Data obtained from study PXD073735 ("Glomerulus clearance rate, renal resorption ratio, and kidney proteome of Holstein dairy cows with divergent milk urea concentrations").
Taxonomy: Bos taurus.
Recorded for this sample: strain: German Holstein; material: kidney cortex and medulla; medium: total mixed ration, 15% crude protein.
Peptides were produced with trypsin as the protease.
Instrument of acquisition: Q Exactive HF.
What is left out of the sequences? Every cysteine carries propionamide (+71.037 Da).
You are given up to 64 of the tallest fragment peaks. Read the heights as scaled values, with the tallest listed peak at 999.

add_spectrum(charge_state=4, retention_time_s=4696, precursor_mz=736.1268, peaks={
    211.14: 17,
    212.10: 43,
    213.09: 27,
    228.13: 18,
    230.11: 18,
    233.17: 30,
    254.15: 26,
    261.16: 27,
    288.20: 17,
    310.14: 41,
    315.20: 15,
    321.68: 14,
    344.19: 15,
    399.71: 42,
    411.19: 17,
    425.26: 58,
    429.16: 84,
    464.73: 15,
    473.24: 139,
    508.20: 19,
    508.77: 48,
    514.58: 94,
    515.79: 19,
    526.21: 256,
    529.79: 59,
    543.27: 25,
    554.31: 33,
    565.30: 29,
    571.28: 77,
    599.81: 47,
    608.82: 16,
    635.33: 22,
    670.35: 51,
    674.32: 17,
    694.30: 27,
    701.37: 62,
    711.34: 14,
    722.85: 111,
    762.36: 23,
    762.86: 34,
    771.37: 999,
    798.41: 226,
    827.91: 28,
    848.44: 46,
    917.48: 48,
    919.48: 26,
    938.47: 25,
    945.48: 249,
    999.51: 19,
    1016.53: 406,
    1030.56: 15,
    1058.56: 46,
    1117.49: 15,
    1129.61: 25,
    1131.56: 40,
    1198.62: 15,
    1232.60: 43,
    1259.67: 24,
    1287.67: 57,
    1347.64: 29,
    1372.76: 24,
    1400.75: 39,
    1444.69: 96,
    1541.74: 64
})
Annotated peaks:
ion	m/z
y2 +LR	288.20
y3 +H	425.26
y4 +E	554.31
y5 +F	701.37
y6 +F	848.44
y7 +A	919.48
y8 +P	1016.53
y8²⁺	508.77
y9 +D	1131.56
y10 +T	1232.60
y11 +D	1347.64
y11²⁺	674.32
y12 +P	1444.69
y12²⁺	722.85
y13 +P	1541.74
y13²⁺	771.37
y13³⁺	514.58
y14²⁺ +L	827.91
b5	571.28
b6 +V	670.35
b7 +Q	798.41
b7²⁺	399.71
b8 +F	945.48
b8²⁺	473.24
b9 +L	1058.56
b9²⁺	529.79
b10 +A	1129.61
b10²⁺	565.30
b11²⁺ +S	608.82
b12 +A	1287.67
b13 +L	1400.75
y8-NH3	999.51
y13-H2O²⁺	762.36
y13-NH3²⁺	762.86
b8-NH3²⁺	464.73
b11-H2O	1198.62
b11-H2O²⁺	599.81
b12-H2O²⁺	635.33
a8	917.48
a9	1030.56
a12	1259.67
a13	1372.76
LP internal	211.14
ASA-H2O internal	212.10
PD internal	213.09
VQ internal	228.13
ASA internal	230.11
FL-CO internal	233.17
FL internal	261.16
PPD internal	310.14
PPDT internal	411.19
PDTD internal	429.16
PPDTD internal	526.21
Best candidate: LRDADVQFLASALPPDTDPAFFEHLR (prob. 0.99)
PTMs: none
Chemical formula: C134H201N35O40
Precursor error: +0.4 ppm
Explained intensity: 95%
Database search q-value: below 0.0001
Neutral mass: 2940.478 Da